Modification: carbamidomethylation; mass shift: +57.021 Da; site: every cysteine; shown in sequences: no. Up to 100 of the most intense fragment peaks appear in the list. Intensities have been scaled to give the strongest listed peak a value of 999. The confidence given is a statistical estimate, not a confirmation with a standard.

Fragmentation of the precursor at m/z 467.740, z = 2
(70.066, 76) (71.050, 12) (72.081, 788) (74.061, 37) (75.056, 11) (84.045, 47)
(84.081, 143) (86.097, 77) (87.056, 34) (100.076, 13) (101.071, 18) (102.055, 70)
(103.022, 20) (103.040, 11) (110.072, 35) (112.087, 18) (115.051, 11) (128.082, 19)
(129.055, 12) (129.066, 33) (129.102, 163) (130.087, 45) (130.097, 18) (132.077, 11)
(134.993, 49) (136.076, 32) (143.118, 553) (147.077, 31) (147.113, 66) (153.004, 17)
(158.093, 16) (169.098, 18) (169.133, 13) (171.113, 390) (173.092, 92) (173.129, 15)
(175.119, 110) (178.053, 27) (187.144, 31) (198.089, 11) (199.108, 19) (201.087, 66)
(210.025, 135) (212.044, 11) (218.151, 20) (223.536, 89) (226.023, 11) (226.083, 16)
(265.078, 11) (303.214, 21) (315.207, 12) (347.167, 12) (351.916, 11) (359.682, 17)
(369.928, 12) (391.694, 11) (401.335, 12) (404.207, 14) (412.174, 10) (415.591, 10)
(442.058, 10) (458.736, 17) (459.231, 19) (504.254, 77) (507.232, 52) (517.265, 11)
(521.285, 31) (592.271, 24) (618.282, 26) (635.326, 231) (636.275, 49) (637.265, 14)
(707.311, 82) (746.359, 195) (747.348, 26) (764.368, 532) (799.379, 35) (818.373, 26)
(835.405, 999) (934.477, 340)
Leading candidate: VAENW[Dioxidation]RK
Confidence: fairly high, 90%
Monoisotopic mass: 933.4668 Da | Matched intensity: 77% | Backbone bonds with an ion: 6 of 6 | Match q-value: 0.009 | Measured neutral mass: 933.465 Da
Fragment assignments:
| m/z | ion |
|---|---|
| 147.11 | y1+ |
| 303.21 | y2+ |
| 521.29 | y3+ |
| 635.33 | y4+ |
| 764.37 | y5+ |
| 835.41 | y6+ |
| 171.11 | b2+ |
| 129.10 | y1-H2O+ |
| 130.09 | y1-NH3+ |
| 504.25 | y3-NH3+ |
| 746.36 | y5-H2O+ |
| 747.35 | y5-NH3+ |
| 818.37 | y6-NH3+ |
| 143.12 | a2+ |
| 458.74 | p-H2O++ |
| 459.23 | p-NH3++ |
| 934.48 | p+ |
| 173.09 | int. AE-CO |
| 201.09 | int. AE |
| 72.08 | imm V |
| 84.05 | imm E-H2O |
| 84.08 | imm K-NH3 |
| 87.06 | imm N |
| 102.06 | imm E |
| 112.09 | imm R-NH3 |

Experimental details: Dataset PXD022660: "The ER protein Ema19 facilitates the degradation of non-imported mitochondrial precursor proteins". Species listed for the study: Chlamydomonas reinhardtii and Saccharomyces cerevisiae. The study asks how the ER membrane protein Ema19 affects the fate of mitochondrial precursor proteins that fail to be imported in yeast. Digestion of the proteins employed trypsin. Data were collected on Q Exactive HF. Fragments with a clear isotope pattern were recalculated as singly charged ions.